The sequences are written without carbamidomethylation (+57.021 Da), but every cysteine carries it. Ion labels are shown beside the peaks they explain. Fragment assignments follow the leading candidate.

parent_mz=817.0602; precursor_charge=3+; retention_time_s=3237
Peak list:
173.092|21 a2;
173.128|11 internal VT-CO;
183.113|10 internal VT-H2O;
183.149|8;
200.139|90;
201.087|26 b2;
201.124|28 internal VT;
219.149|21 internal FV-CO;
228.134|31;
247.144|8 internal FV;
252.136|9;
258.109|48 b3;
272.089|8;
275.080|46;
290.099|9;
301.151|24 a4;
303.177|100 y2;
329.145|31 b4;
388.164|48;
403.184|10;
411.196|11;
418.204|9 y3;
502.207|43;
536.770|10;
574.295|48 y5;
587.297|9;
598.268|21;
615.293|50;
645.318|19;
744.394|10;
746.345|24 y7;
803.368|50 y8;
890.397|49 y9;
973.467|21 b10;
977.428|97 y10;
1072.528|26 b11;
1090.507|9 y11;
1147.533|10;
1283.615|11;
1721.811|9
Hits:
- AEGAPIASEFVVTSISSGGDGVDQR - 90%
Mods: none
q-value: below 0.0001
From protein: Alkaline phosphatase (CCNA_01636, A0A0H3C7W8)
Location: 437-461
Organism: Caulobacter vibrioides
Observed mass: 2448.159 Da

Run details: Species: Caulobacter vibrioides. The digesting enzyme was trypsin. Note that the data were acquired on Q Exactive Plus with HCD fragmentation.